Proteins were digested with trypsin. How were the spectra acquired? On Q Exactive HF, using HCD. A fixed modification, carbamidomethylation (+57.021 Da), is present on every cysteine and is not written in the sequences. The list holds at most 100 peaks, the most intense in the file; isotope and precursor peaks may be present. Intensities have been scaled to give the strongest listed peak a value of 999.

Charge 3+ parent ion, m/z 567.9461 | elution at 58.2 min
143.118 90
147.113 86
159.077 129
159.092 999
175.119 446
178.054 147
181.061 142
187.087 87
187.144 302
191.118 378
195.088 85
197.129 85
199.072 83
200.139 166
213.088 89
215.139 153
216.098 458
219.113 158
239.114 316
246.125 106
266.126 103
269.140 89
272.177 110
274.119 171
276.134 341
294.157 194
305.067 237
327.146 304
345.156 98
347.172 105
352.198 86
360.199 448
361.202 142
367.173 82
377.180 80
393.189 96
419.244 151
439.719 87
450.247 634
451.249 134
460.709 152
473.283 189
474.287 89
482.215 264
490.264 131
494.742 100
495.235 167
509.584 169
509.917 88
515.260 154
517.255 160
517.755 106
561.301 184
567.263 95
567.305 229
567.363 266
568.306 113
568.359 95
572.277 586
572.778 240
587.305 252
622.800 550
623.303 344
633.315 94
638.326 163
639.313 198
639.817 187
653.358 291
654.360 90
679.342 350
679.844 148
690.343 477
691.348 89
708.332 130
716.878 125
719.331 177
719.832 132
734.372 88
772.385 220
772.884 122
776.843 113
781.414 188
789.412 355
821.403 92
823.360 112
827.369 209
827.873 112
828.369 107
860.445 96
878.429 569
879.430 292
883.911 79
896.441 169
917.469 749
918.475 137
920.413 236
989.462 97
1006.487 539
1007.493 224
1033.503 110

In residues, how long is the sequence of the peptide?
Length: 15 residues.

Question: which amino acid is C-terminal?
The residue is arginine (R).

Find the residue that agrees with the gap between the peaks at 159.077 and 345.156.
Here the gap is 186.079, a match for tryptophan (W) with its residue mass of 186.079.

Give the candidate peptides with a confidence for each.
ASWLTHQGSFHGAFR [0.99]

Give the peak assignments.
y1 175.119; y4 450.247; y5 587.305; y5++ 294.157; y6 734.372; y7 821.403; y8 878.429; y8++ 439.719; y9 1006.487; y10++ 572.277; y11++ 622.800; y12++ 679.342; y13++ 772.385; y13+++ 515.260; b2 159.077; b3 345.156; y9-NH3 989.462; y9-H2O++ 494.742; y9-NH3++ 495.235; b3-H2O 327.146; int. HGA 266.126; int. GAF 276.134; int. LTH 352.198; int. THQ 367.173; imm(W) 159.092; y4 13C 451.249; y10++ 13C 572.778; y11++ 13C 623.303; y12++ 13C 679.844; y13++ 13C 772.884; y8 13C 879.430; y9 13C 1007.493